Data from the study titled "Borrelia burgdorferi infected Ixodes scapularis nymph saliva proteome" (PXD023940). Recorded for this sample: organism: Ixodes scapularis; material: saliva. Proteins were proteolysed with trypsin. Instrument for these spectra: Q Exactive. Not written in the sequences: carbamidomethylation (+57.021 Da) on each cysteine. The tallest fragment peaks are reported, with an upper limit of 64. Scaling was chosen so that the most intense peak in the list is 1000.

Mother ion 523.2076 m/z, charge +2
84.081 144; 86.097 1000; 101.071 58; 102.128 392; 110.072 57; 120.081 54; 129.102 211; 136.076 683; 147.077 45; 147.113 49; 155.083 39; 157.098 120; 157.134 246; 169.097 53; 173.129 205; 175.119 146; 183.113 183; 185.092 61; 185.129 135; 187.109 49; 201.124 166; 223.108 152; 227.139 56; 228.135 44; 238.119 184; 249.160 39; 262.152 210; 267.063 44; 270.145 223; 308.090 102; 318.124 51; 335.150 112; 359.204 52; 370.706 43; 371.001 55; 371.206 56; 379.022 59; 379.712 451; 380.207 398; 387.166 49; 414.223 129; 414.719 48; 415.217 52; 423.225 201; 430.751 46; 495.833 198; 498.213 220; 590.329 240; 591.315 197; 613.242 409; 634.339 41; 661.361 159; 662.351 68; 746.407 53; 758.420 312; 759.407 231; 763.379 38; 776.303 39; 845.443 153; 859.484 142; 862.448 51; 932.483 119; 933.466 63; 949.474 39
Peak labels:
101.071 → imm Q
136.076 → imm Y
155.083 → a2
175.119 → y1
318.124 → y2-NH3
335.150 → y2
498.213 → y3
613.242 → y4
776.303 → y5
Match: [-17.0265]-QASYDYCR
How sure: confident, 99%
Also possible: none in contention
PTMs: cyclisation to pyroglutamate on the N-terminus; Elemental formula: C44H60N12O16S; Calculated mass: 1044.3971 Da; Error: +3.4 ppm; Matched intensity: 18%; Species: Ixodes scapularis; Precursor neutral mass: 1044.401 Da